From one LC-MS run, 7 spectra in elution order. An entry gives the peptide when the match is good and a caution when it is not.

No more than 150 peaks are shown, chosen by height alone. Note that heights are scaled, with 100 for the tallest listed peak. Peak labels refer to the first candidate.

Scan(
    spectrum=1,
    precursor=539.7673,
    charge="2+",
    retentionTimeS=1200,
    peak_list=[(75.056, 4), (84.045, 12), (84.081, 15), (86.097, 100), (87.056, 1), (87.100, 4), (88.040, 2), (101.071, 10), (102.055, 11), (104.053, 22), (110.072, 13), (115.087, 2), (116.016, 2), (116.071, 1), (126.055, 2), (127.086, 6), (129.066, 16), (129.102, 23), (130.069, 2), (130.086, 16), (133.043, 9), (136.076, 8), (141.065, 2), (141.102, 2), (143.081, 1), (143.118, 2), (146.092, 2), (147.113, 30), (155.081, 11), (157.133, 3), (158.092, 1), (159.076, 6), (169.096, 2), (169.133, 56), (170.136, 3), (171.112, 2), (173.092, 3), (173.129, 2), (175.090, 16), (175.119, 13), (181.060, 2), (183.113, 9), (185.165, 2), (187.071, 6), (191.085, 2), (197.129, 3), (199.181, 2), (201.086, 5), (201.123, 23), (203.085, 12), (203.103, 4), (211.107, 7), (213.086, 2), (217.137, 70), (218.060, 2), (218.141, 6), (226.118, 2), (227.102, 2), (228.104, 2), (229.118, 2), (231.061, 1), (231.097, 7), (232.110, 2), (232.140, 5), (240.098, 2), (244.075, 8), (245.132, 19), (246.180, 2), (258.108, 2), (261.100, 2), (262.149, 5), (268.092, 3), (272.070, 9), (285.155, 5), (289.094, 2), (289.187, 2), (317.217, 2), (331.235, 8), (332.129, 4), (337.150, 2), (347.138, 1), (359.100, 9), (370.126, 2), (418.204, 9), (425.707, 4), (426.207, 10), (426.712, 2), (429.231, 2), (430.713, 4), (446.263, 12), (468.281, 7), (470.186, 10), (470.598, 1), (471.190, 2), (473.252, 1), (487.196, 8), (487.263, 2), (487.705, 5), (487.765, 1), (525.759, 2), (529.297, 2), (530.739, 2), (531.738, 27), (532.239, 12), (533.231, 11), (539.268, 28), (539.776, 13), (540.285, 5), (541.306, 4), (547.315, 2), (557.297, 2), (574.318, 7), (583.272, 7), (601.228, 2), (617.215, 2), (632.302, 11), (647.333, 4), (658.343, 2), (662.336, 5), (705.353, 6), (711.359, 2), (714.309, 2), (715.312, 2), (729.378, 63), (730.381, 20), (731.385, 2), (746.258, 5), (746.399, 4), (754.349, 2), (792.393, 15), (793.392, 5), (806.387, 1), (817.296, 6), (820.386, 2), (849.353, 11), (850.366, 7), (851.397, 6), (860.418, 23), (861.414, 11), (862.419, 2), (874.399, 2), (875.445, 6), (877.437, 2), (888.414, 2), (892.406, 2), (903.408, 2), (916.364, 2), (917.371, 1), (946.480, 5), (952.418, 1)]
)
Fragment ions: 147.113 y1 +K, 289.187 y3 +AA, 647.333 y6 +ETQ, 746.399 y7 +V, 875.445 y8 +E, 946.480 y9 +A, 203.085 b2 +MA, 332.129 b3 +E, 129.102 y1-H2O, 130.086 y1-NH3, 201.123 y2-NH3, 729.378 y7-NH3, 175.090 a2, 539.268 p++, 84.045 imm E-H2O, 84.081 imm K-NH3, 101.071 imm Q, 102.055 imm E, 104.053 imm M, 730.381 y7-NH3 isotope, 731.385 y7-NH3 2nd isotope
Rank 1: MAEVETQAAK selected as M+1, high
Bonds covered: 6 of 9
Protein match: Flagellar exit site protein (GL50803_008855, A8BCE5)
Residues: 581-590
Stretches of unproven order: E5-Q7

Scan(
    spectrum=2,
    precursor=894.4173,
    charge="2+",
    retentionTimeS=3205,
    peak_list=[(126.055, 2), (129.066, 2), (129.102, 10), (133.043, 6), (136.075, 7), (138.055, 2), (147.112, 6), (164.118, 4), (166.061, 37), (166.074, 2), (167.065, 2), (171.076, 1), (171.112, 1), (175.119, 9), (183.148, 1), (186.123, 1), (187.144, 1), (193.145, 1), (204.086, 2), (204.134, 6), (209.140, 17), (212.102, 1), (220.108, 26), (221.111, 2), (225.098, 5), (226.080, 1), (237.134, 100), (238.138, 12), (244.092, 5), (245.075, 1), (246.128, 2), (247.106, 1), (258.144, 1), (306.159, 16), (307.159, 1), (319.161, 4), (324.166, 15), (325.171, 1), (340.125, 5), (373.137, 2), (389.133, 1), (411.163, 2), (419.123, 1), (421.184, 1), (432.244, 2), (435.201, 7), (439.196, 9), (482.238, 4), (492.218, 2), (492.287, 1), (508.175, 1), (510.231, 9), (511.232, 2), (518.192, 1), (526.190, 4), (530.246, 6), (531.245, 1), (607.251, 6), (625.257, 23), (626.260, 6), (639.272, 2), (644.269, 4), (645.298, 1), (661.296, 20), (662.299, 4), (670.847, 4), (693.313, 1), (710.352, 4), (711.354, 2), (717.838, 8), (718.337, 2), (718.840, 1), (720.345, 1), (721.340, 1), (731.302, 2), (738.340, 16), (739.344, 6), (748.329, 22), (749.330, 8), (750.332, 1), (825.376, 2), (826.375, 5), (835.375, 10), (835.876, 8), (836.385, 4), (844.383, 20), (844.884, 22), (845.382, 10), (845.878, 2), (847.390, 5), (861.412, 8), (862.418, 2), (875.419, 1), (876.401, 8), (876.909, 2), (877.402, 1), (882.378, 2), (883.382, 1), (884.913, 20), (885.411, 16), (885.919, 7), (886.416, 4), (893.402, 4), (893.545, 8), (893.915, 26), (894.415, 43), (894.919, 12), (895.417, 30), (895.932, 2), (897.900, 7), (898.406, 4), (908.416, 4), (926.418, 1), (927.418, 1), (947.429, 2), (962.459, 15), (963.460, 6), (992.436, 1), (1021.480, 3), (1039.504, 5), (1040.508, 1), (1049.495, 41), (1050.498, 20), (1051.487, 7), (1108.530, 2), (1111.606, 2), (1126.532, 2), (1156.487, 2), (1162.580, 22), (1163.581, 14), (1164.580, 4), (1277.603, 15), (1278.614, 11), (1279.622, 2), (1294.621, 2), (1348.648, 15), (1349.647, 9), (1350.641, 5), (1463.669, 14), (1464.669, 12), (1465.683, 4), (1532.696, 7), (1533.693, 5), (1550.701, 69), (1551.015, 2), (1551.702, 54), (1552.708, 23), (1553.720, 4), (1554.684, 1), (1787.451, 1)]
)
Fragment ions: 175.119 y1 +R, 306.159 y2 +M, 435.201 y3 +E, 661.296 y5 +PE, 748.329 y6 +S, 861.412 y7 +L, 962.459 y8 +T, 1049.495 y9 +S, 1162.580 y10 +I, 1277.603 y11 +D, 1348.648 y12 +A, 1463.669 y13 +D, 1550.701 y14 +S, 844.383 y15++ +H, 237.134 b2 +VH, 324.166 b3 +S, 439.196 b4 +D, 510.231 b5 +A, 625.257 b6 +D, 738.340 b7 +I, 825.376 b8 +S, 926.418 b9 +T, 1039.504 b10 +L, 1126.532 b11 +S, 644.269 y5-NH3, 731.302 y6-NH3, 1532.696 y14-H2O, 835.375 y15-H2O++, 421.184 b4-H2O, 492.218 b5-H2O, 607.251 b6-H2O, 908.416 b9-H2O, 1108.530 b11-H2O, 209.140 a2, 482.238 a5, 884.913 p-H2O++, 893.915 p++, 225.098 int. HS, 340.125 int. HSD, 389.133 int. SDAD, 411.163 int. HSDA, 238.138 b2 isotope, 325.171 b3 isotope, 511.232 b5 isotope, 626.260 b6 isotope, 662.299 y5 isotope, 739.344 b7 isotope, 749.330 y6 isotope, 750.332 y6 2nd isotope, 826.375 b8 isotope, 835.876 y15-H2O++ isotope, 836.385 y15-H2O++ 2nd isotope, 844.884 y15++ isotope, 845.382 y15++ 2nd isotope, 845.878 y15++ 3rd isotope, 862.418 y7 isotope, 885.411 p-H2O++ isotope, 885.919 p-H2O++ 2nd isotope, 886.416 p-H2O++ 3rd isotope, 894.415 p++ isotope, 894.919 p++ 2nd isotope, 927.418 b9 isotope, 963.460 y8 isotope, 1040.508 b10 isotope, 1050.498 y9 isotope, 1163.581 y10 isotope, 1164.580 y10 2nd isotope, 1278.614 y11 isotope, 1279.622 y11 2nd isotope, 1349.647 y12 isotope, 1350.641 y12 2nd isotope, 1464.669 y13 isotope, 1465.683 y13 2nd isotope, 1533.693 y14-H2O isotope, 1551.702 y14 isotope, 1552.708 y14 2nd isotope, 1553.720 y14 3rd isotope
Rank 1: VHSDADISTLSPEEMR selected as M+1, high
Bonds covered: 14 of 15
Protein match: Uncharacterized protein (GL50803_0017249, A8BAF5)
Residues: 164-179
Stretches of unproven order: P12-E13

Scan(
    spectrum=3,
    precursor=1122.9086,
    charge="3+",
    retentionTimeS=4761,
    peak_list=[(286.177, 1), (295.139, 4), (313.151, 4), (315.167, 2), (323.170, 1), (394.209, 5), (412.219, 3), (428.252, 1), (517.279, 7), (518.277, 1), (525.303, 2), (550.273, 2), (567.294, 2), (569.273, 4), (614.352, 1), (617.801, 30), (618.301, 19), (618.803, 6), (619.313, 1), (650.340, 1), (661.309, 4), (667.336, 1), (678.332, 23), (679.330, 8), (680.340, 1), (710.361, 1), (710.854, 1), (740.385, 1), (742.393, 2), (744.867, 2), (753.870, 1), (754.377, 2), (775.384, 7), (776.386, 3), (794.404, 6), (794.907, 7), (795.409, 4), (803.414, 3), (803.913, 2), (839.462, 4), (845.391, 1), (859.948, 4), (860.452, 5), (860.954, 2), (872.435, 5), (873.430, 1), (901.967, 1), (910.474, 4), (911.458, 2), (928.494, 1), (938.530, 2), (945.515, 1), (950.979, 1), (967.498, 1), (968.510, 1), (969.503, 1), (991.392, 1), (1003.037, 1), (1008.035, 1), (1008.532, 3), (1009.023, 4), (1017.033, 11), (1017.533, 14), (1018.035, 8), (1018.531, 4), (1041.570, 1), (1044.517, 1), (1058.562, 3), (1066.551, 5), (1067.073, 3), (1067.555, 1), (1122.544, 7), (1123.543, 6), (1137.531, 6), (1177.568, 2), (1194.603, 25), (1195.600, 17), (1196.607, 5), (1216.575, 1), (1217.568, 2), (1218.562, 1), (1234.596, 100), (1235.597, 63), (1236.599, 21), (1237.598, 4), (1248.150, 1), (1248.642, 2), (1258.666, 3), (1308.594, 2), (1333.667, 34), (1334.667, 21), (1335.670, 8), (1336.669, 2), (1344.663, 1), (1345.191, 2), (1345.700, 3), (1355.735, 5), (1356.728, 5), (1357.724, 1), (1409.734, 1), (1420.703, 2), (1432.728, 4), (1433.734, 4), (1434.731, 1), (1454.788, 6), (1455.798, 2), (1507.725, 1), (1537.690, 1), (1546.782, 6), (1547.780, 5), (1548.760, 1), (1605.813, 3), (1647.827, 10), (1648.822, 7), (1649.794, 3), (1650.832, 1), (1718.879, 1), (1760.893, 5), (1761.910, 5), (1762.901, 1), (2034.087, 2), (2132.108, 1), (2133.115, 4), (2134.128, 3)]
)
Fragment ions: 911.458 y7, 1137.531 y9 +PE, 569.273 y9++, 1234.596 y10 +P, 617.801 y10++, 1333.667 y11 +V, 667.336 y11++, 1432.728 y12 +V, 1546.782 y13 +N, 1647.827 y14 +T, 1760.893 y15 +I, 550.273 b5, 678.332 b6 +Q, 775.384 b7 +P, 872.435 b8 +P, 969.503 b9 +P, 1066.551 b10 +P, 1194.603 b11 +Q, 710.361 b13++ +PQ, 753.870 b14++ +S, 1605.813 b15 +V, 803.414 b15++, 1718.879 b16 +I, 859.948 b16++, 910.474 b17++ +T, 967.498 b18++ +N, 1017.033 b19++ +V, 2132.108 b20 +V, 1216.575 y10-H2O, 1217.568 y10-NH3, 661.309 b6-NH3, 1177.568 b11-NH3, 744.867 b14-H2O++, 794.404 b15-H2O++, 794.907 b15-NH3++, 901.967 b17-NH3++, 1008.035 b19-H2O++, 1008.532 b19-NH3++, 650.340 a6, 295.139 int. PQS-H2O, 313.151 int. PQS, 315.167 int. QSV, 323.170 int. QPP, 412.219 int. PQSV, 428.252 int. QSVI, 517.279 int. PPPPQ, 525.303 int. PQSVI, 518.277 int. PPPPQ isotope, 618.301 y10++ isotope, 618.803 y10++ 2nd isotope, 679.330 b6 isotope, 754.377 b14++ isotope, 776.386 b7 isotope, 795.409 b15-NH3++ isotope, 803.913 b15++ isotope, 860.452 b16++ isotope, 860.954 b16++ 2nd isotope, 873.430 b8 isotope, 1017.533 b19++ isotope, 1018.035 b19++ 2nd isotope, 1018.531 b19++ 3rd isotope, 1067.555 b10 isotope, 1195.600 b11 isotope, 1196.607 b11 2nd isotope, 1218.562 y10-NH3 isotope, 1235.597 y10 isotope, 1236.599 y10 2nd isotope, 1237.598 y10 3rd isotope, 1334.667 y11 isotope, 1335.670 y11 2nd isotope, 1336.669 y11 3rd isotope, 1433.734 y12 isotope, 1434.731 y12 2nd isotope, 1547.780 y13 isotope, 1648.822 y14 isotope, 1761.910 y15 isotope, 1762.901 y15 2nd isotope, 2133.115 b20 isotope, 2134.128 b20 2nd isotope
Rank 1: NALHNQPPPPQPQSVITNVVPPETTYELER selected as M+1, high
Bonds covered: 17 of 29
Protein match: Ankyrin repeat protein 1 (GL50803_0017097, A0A644F3V6)
Residues: 781-810
Stretches of unproven order: N1-N5, P12-Q13, P22-E23, T24-R30

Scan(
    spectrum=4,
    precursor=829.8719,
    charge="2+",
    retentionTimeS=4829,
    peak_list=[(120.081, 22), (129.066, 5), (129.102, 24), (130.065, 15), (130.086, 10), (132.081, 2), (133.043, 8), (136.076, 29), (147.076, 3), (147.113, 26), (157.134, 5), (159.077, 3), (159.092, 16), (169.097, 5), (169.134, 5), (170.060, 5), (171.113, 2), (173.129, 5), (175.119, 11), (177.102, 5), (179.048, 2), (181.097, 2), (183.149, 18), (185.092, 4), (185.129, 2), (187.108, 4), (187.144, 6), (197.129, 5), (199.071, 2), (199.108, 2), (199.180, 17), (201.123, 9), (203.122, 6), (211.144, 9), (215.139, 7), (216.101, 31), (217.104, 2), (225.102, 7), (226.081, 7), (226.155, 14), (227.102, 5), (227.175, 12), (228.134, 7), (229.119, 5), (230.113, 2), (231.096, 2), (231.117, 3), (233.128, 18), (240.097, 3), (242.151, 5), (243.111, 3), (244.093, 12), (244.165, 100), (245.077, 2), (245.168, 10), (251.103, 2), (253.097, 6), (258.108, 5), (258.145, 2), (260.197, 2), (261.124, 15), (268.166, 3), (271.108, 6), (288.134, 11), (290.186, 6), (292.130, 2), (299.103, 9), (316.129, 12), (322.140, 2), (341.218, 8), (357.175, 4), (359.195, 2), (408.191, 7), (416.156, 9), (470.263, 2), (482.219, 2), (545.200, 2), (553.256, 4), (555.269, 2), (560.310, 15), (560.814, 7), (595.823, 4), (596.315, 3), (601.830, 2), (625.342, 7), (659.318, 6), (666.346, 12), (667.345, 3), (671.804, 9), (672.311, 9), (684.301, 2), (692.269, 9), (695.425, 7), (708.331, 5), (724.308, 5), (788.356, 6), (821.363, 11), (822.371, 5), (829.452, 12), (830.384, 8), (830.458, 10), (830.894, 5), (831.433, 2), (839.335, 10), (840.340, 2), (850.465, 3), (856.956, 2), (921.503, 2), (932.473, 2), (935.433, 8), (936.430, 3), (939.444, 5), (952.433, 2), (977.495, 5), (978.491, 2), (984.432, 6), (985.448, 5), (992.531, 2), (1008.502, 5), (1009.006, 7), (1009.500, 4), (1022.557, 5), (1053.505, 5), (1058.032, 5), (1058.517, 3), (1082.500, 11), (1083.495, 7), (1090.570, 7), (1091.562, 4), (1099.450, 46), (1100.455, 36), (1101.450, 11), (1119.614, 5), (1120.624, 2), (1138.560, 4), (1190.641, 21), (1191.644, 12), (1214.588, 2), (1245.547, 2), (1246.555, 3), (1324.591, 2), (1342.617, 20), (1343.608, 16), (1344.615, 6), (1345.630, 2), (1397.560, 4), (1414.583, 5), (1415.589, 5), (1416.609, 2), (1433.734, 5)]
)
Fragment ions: 147.113 y1 +K, 244.165 y2 +P, 359.195 y3 +D, 659.318 y5 +HY, 788.356 y6 +E, 935.433 y7 +F, 1082.500 y8 +F, 1245.547 y9 +Y, 1342.617 y10 +P, 671.804 y10++, 316.129 b2 +WE, 1414.583 b10, 129.102 y1-H2O, 130.086 y1-NH3, 226.155 y2-H2O, 1324.591 y10-H2O, 288.134 a2, 408.191 int. PYF, 416.156 int. HYD, 545.200 int. EHYD, 684.301 int. PYFFE, 821.363 int. PYFFEH, 120.081 imm F, 136.076 imm Y, 159.092 imm W, 245.168 y2 isotope, 672.311 y10++ isotope, 822.371 int. PYFFEH isotope, 936.430 y7 isotope, 1083.495 y8 isotope, 1246.555 y9 isotope, 1343.608 y10 isotope, 1344.615 y10 2nd isotope, 1345.630 y10 3rd isotope, 1415.589 b10 isotope
Rank 1: WEPYFFEHYDPK selected as M+1, high
Bonds covered: 9 of 11
Protein match: Elongation factor 1-gamma (GL50803_0012102, A8BFR0)
Residues: 265-276
Stretches of unproven order: W1-E2, H8-Y9

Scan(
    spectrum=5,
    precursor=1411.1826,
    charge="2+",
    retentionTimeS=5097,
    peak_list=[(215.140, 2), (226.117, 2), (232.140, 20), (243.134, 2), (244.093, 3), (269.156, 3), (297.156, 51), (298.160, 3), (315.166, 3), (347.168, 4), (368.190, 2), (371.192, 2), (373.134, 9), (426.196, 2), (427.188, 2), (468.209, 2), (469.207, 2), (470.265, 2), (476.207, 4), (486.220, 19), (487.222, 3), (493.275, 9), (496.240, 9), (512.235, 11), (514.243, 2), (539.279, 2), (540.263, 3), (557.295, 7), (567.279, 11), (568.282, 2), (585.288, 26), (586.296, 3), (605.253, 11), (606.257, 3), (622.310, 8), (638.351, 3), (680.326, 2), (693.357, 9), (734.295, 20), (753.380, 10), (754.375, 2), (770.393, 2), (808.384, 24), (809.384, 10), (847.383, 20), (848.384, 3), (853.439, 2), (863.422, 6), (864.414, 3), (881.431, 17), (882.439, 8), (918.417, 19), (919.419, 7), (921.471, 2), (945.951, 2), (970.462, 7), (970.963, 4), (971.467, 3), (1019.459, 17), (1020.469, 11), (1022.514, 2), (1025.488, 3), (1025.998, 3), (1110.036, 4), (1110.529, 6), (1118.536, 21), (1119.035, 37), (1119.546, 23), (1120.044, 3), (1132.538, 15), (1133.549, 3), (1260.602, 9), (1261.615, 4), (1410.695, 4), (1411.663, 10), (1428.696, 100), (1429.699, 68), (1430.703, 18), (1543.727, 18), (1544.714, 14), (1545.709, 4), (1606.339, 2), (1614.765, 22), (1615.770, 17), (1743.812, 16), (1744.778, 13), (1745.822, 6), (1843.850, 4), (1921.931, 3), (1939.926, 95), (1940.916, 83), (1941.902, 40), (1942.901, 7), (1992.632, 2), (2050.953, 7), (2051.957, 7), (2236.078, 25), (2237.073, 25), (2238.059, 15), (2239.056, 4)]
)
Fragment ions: 232.140 y2 +GR, 347.168 y3 +N(deam), 476.207 y4 +E, 605.253 y5 +E, 734.295 y6 +E, 847.383 y7 +L, 918.417 y8 +A, 1019.459 y9 +T, 1132.538 y10 +L, 1260.602 y11 +Q, 1428.696 y13 +PA, 1543.727 y14 +D, 1614.765 y15 +A, 1743.812 y16 +E, 1939.926 y18 +PV, 970.462 y18++, 2236.078 y21 +PAQ, 1118.536 y21++, 243.134 b2 +EL, 514.243 b5 +VDG, 585.288 b6 +A, 753.380 b8 +PA, 881.431 b9 +Q, 1921.931 y18-H2O, 2050.953 y19-NH3, 1025.488 y19-H2O++, 1110.036 y21-NH3++, 496.240 b5-H2O, 567.279 b6-H2O, 863.422 b9-H2O, 864.414 b9-NH3, 215.140 a2, 557.295 a6, 853.439 a9, 226.117 int. QP, 244.093 int. DGA, 297.156 int. PAQ, 368.190 int. APAQ, 493.275 int. PAQPV, 512.235 int. PVEAD, 298.160 int. PAQ isotope, 568.282 b6-H2O isotope, 586.296 b6 isotope, 606.257 y5 isotope, 848.384 y7 isotope, 882.439 b9 isotope, 919.419 y8 isotope, 970.963 y18++ isotope, 971.467 y18++ 2nd isotope, 1020.469 y9 isotope, 1025.998 y19-H2O++ isotope, 1110.529 y21-NH3++ isotope, 1119.035 y21++ isotope, 1119.546 y21++ 2nd isotope, 1120.044 y21++ 3rd isotope, 1133.549 y10 isotope, 1261.615 y11 isotope, 1429.699 y13 isotope, 1430.703 y13 2nd isotope, 1615.770 y15 isotope, 1940.916 y18 isotope, 2051.957 y19-NH3 isotope, 2237.073 y21 isotope, 2238.059 y21 2nd isotope, 2239.056 y21 3rd isotope
Rank 1: ELVDGAPAQPVEADPAQLTALEEEN(deam)GR selected as M+1, medium

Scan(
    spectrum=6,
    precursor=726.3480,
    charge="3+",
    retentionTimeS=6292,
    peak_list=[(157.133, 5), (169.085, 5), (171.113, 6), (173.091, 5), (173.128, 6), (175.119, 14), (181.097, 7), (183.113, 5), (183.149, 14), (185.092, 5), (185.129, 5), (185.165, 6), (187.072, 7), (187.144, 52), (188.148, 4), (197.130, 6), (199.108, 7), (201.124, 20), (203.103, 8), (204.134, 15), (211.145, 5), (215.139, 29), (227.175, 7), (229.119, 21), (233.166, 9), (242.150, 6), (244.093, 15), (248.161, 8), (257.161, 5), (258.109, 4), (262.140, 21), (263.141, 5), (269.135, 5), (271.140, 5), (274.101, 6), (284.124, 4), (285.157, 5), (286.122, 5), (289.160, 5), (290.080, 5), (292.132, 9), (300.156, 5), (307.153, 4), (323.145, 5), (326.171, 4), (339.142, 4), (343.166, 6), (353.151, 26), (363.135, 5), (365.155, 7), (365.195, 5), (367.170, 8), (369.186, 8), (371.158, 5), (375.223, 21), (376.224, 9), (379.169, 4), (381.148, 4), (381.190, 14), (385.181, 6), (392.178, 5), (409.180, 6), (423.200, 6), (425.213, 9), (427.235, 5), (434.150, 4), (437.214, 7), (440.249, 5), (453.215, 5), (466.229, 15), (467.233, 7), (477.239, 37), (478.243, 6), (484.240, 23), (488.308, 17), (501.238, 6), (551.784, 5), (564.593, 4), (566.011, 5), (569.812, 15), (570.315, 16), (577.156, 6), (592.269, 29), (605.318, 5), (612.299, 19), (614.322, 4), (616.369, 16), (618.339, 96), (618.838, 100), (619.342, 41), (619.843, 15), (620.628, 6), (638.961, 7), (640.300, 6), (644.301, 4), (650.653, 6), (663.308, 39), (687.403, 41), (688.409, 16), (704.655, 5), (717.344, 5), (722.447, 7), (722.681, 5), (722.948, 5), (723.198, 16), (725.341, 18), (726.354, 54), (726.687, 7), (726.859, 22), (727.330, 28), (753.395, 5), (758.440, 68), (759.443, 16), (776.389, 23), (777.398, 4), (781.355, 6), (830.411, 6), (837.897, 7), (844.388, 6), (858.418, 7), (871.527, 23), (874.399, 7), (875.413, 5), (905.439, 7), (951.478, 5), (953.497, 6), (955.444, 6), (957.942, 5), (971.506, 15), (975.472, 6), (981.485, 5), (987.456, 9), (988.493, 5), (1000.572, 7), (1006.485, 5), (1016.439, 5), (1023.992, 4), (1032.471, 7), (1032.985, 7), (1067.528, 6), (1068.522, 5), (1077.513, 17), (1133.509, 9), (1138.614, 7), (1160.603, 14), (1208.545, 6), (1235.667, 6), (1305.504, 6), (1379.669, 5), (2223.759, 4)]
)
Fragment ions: 262.140 y2 +DK, 375.223 y3 +I, 488.308 y4 +L, 616.369 y5 +Q, 687.403 y6 +A, 758.440 y7 +A, 871.527 y8 +L, 1000.572 y9 +E, 1160.603 y10 +C(cam), 371.158 b4, 484.240 b5 +I, 612.299 b6 +Q, 1016.439 b10, 1305.504 b12 +C(cam)E, 837.897 y15-H2O++, 353.151 b4-H2O, 466.229 b5-H2O, 271.140 int. AAQ, 274.101 int. GES, 440.249 int. PTIQ, 263.141 y2 isotope, 376.224 y3 isotope, 467.233 b5-H2O isotope, 688.409 y6 isotope, 759.443 y7 isotope
Rank 1: GDPTIQGESMC(cam)ELAAQLIDK selected as M+1, high
Bonds covered: 12 of 19
Protein match: Ankyrin repeat protein 1 (GL50803_007268, A8B3N5)
Residues: 851-870
Stretches of unproven order: G1-T4, G7-M10, D19-K20

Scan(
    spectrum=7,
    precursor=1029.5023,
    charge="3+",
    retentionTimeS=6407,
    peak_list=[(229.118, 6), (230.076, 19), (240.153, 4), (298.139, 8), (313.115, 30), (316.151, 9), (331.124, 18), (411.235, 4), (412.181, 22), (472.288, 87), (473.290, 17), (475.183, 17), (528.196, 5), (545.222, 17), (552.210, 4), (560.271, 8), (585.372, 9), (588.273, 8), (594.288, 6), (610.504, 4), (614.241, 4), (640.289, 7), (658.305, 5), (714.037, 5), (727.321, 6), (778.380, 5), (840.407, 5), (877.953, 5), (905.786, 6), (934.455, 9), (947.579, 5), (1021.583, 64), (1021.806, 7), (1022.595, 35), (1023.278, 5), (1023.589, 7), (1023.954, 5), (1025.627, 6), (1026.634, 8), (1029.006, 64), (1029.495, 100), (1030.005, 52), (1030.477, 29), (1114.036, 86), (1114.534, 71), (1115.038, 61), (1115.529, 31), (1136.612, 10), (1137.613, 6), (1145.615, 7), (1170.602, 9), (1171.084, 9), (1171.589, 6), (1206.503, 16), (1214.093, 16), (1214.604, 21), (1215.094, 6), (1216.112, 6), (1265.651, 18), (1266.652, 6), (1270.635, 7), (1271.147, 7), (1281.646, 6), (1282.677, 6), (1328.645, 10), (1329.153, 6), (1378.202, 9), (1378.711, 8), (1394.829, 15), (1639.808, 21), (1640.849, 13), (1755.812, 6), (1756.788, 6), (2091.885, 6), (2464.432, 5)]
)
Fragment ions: 472.288 y4, 585.372 y5 +I, 1021.583 y9, 1136.612 y10 +D, 1265.651 y11 +E, 1639.808 y14 +TC(cam)I, 934.455 y16++ +DI, 1114.036 y19++ +PFD, 1214.093 y21++ +SL, 1270.635 y22++ +L, 230.076 b2 +ND, 331.124 b3 +T, 545.222 b5 +VD, 658.305 b6 +L, 313.115 b3-H2O, 412.181 b4-H2O, 528.196 b5-NH3, 640.289 b6-H2O, 727.321 b7-H2O, 840.407 b8-H2O, 229.118 int. DL, 298.139 int. DTV-H2O, 316.151 int. DTV, 475.183 int. PFDD, 473.290 y4 isotope, 1022.595 y9 isotope, 1023.589 y9 2nd isotope, 1114.534 y19++ isotope, 1115.038 y19++ 2nd isotope, 1137.613 y10 isotope, 1214.604 y21++ isotope, 1266.652 y11 isotope, 1271.147 y22++ isotope
Rank 1: NDTVDLSLPFDDITC(cam)IEDPTTHIPISR selected as M+2, high
Bonds covered: 12 of 26
Protein match: Uncharacterized protein (GL50803_0010181, A8BKB6)
Residues: 348-374
Stretches of unproven order: N1-D2, V4-D5, S7-L8, P9-D11, D12-I13, T14-I16, P19-H22, P24-R27

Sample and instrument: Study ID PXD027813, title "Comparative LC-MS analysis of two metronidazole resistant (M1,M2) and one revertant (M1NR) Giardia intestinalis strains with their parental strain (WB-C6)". Sample species: Giardia lamblia ATCC 50803. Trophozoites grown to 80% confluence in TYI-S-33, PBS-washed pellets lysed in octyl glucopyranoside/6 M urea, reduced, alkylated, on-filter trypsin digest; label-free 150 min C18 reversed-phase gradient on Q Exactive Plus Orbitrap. The sample: material: trophozoite cells; medium: TYI-S-33; strain: WB-C6; genotype: parental, metronidazole sensitive. Proteins were subjected to digestion with trypsin. Which instrument and fragmentation? Q Exactive Plus and HCD.